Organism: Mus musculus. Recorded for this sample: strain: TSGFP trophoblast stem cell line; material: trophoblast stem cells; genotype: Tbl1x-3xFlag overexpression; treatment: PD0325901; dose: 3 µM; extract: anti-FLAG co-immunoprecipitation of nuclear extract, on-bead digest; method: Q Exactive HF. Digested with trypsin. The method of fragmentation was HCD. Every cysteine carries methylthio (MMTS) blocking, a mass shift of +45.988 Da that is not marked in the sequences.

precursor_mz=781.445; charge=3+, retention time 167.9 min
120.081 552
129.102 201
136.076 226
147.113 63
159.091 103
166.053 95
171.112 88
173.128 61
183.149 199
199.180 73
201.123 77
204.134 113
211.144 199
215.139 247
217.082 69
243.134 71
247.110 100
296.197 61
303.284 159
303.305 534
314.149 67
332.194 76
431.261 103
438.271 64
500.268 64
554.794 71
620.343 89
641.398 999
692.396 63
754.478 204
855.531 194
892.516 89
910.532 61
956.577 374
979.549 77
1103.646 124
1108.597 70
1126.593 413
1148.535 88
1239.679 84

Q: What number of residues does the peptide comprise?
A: It has 21 residues.

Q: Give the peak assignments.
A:
- 147.113: y1 +K
- 204.134: y2 +G
- 332.194: y3 +Q
- 431.261: y4 +V
- 641.398: y6 +PI
- 754.478: y7 +L
- 855.531: y8 +T
- 956.577: y9 +T
- 1103.646: y10 +F
- 243.134: b2 +EI
- 500.268: b4 +EK
- 910.532: b8
- 1126.593: b10 +SE
- 1239.679: b11 +L
- 620.343: b11²⁺
- 129.102: y1-H2O
- 692.396: b6-H2O
- 892.516: b8-H2O
- 979.549: b9-H2O
- 1108.597: b10-H2O
- 554.794: b10-H2O²⁺
- 215.139: a2
- 173.128: int. TV-CO
- 183.149: int. PI-CO
- 201.123: int. TV
- 211.144: int. PI
- 217.082: int. SE
- 438.271: int. PIVQ
- 120.081: immonium F

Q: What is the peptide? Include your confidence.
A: EIEKPITVSELFTTLPIVQGK (confidence 99%)

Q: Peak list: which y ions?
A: y1, y2, y3, y4, y6, y7, y8, y9 and y10.

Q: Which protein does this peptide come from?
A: Ribonuclease P protein subunit p30 (Rpp30, Q6P6M0), residues 47 to 67.

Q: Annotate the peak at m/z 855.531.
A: It is y8 at m/z 855.531: the last 8 residues (TLPIVQGK), charge 1+.

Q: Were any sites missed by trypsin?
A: No.